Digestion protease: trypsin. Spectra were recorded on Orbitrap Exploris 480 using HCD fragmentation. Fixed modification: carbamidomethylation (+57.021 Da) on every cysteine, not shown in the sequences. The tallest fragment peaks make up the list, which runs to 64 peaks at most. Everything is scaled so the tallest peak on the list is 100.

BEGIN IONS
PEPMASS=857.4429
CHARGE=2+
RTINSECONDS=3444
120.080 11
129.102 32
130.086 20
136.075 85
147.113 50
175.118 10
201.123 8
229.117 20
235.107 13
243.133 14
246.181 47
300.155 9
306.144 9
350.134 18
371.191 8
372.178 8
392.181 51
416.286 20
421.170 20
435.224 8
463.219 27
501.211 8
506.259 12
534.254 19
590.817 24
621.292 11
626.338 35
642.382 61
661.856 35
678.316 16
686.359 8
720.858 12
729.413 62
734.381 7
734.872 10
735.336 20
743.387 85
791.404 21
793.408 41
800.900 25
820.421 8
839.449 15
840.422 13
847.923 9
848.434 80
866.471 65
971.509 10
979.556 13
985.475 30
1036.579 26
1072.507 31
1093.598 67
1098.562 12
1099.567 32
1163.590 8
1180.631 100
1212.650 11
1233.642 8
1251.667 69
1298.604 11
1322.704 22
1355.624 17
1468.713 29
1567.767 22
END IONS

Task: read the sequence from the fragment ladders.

The precursor ion at m/z 857.4429 carries charge 2+, so its neutral mass is 1712.871 Da.

The y series goes from the C-terminus, and its starting value is water plus a proton (19.018):
y1 147.113: +128.095 = K
y2 246.181: +99.068 = V
y4 416.286: +170.105 = possibly A + V, or G + L/I (order not shown)
y6 642.382: +226.096 = possibly E + P (order not shown)
y7 729.413: +87.031 = S
y8 866.471: +137.058 = H
y9 979.556: +113.085 = L/I
y10 1036.579: +57.023 = G
y11 1093.598: +57.019 = G
y12 1180.631: +87.033 = S
y13 1251.667: +71.036 = A
y14 1322.704: +71.037 = A
From the last y ion up to MH+: 391.17 = an unassigned stretch

b ions read from the N-terminal end; the starting point is a proton (1.007):
b2 229.117: +228.110 = possibly D + L/I, or E + V, or M + P (order not shown)
b3 392.181: +163.064 = Y
b4 463.219: +71.038 = A
b5 534.254: +71.035 = A
b6 621.292: +87.038 = S
b 735.336: +114.044 = perhaps N, or G + G
b 985.475: +250.139 = possibly H + L/I (order not shown)
b 1072.507: +87.032 = S
b 1298.604: +226.097 = possibly E + P (order not shown)
b 1355.624: +57.020 = G
b 1468.713: +113.089 = L/I
b 1567.767: +99.054 = V
Gap from the last b ion to MH+ - H2O: 128.10 = K

These singly charged ions give only part of the sequence: (228.110 Da)YAASGGLHS(226.097 Da)GLVK. L = Leu or Ile.

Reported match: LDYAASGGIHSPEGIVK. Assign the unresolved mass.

228.110 = LD (calculated 228.111)
226.097 = PE (calculated 226.095)
The peptide's calculated mass is 1712.873 Da.

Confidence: 0.99
Identified fragments: y1-H2O 129.102; y1-NH3 130.086; Imm-Y 136.075; y1 147.113; a2 201.123; b2 229.117; internal YA 235.107; y2 246.181; internal EGI 300.155; internal YAA 306.144; internal DYA 350.134; b3 392.181; y4 416.286; internal DYAA 421.170; a4 435.224; b4 463.219; a5 506.259; b5 534.254; y12 2+ 590.817; b6 621.292; y13 2+ 626.338; y6 642.382; y14 2+ 661.856; y7 729.413; y15-H2O 2+ 734.381; b8 735.336; y15 2+ 743.387; y16 2+ 800.900; parent-H2O 2+ 848.434; y8 866.471; y9 979.556; b10 985.475; y10 1036.579; b11 1072.507; y11 1093.598; y12 1180.631; y13 1251.667; b13 1298.604; y14 1322.704; b14 1355.624; b15 1468.713; b16 1567.767